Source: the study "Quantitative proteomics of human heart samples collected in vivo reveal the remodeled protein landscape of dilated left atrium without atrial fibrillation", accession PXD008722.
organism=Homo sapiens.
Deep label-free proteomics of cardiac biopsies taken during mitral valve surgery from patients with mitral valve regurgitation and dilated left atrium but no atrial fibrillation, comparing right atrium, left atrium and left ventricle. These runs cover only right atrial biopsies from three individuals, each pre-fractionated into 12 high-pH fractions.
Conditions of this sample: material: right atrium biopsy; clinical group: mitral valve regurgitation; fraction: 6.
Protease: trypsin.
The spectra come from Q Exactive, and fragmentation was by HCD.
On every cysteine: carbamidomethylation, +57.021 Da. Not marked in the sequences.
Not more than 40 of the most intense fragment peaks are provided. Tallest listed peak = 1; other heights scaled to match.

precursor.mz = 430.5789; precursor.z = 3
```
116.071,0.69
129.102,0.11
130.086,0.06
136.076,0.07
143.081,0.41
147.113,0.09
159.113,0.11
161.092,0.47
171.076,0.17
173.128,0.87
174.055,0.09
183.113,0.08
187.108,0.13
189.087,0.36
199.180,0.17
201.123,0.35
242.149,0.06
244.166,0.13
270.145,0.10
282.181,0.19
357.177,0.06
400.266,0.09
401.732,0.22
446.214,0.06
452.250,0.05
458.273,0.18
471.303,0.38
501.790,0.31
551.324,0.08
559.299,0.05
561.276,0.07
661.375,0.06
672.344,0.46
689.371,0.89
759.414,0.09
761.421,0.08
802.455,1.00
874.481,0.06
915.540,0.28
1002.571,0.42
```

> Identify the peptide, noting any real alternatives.
STVSLIW[Dioxidation]ARPK, 90%

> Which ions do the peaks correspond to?
y1-H2O 129.102, y1-NH3 130.086, y1 147.113, internal VS-CO 159.113, a2 161.092, b2-H2O 171.076, internal TV-CO 173.128, internal TV-H2O 183.113, internal VS 187.108, b2 189.087, internal TV 201.123, y2 244.166, b3-H2O 270.145, b4-H2O 357.177, y3 400.266, y6²⁺ 401.732, internal W[Dioxidation]AR 446.214, y7²⁺ 458.273, y4 471.303, y8²⁺ 501.790, y9²⁺ 551.324, internal IW[Dioxidation]AR 559.299, y5-NH3 672.344, y5 689.371, y6 802.455, y7 915.540, y8 1002.571

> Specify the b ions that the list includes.
b2.